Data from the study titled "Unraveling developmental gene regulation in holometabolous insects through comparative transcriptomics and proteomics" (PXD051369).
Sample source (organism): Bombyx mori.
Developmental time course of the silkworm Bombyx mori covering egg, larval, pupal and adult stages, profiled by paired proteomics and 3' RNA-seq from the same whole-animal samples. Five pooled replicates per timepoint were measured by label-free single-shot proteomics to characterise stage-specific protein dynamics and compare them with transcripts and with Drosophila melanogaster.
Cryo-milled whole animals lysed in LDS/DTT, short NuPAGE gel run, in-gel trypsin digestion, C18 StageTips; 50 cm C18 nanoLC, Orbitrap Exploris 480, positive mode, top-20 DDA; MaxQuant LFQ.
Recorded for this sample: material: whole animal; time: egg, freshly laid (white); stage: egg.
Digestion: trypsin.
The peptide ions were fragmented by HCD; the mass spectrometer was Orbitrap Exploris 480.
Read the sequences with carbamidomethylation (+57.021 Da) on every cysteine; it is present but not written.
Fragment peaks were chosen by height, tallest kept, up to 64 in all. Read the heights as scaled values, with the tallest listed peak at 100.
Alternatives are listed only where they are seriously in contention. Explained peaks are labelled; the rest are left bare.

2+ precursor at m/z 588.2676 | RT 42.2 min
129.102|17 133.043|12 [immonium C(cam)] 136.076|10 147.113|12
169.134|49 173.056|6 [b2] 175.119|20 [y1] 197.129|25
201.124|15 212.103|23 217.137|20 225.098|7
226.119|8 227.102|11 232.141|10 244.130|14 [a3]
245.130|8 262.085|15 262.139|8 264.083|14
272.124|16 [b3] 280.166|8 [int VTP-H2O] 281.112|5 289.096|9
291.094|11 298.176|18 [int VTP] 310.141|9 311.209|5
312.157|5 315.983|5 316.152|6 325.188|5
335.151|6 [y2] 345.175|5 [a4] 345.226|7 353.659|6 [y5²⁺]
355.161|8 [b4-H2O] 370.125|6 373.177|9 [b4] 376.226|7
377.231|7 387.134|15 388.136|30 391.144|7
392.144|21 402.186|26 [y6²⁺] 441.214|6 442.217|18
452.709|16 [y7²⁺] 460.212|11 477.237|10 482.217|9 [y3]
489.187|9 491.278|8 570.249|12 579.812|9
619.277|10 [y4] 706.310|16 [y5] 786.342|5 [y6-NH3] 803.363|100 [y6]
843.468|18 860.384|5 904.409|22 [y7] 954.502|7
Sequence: N(deam)GVTPSHFCR (confident, 98%)
Monoisotopic mass: 1174.5189 Da; Error: +1.4 ppm; Share of listed intensity explained: 39%; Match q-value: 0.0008; Protein match: Ribosomal protein S19 (RpS19, Q5UAM3); Location: 85-94; Organism: Bombyx mori; Observed mass: 1174.521 Da; Residues whose order the peaks leave open: N1-G2